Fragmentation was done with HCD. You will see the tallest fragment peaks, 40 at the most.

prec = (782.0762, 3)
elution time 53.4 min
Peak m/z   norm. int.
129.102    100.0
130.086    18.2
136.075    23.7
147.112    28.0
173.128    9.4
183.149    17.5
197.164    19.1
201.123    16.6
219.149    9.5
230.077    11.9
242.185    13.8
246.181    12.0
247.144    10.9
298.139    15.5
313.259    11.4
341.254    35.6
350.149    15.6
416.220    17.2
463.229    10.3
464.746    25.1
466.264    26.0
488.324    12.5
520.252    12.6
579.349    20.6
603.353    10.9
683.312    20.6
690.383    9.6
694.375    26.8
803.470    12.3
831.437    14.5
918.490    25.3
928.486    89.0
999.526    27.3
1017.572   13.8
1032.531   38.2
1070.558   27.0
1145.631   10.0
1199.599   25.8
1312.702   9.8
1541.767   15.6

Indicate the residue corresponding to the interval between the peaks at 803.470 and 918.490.
The peaks are 115.020 apart, matching aspartate (D) with residue mass 115.027.

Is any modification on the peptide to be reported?
Negative.

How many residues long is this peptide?
Residues: 21.

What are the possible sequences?
KIVFDSIDNLEAAPHDIGYVK
Reliability: almost certain

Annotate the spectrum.
y1 147.112, y2 246.181, y4 466.264, y5 579.349, y6 694.375, y7 831.437, y7^2 416.220, y8 928.486, y8^2 464.746, y9 999.526, y10 1070.558, y11 1199.599, y12 1312.702, y14 1541.767, b2 242.185, b3 341.254, b4 488.324, b5 603.353, b6 690.383, b7 803.470, b8 918.490, b9 1032.531, b10 1145.631, y1-H2O 129.102, y1-NH3 130.086, a3 313.259, int SI-CO 173.128, int SI 201.123, int VF-CO 219.149, int DN 230.077, int VF 247.144, int PHDI 463.229, int PHDIG 520.252, int PHDIGY 683.312, immonium Y 136.075

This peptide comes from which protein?
N-acetyl-D-glucosamine kinase (NAGK, Q9UJ70), residues 165 to 185.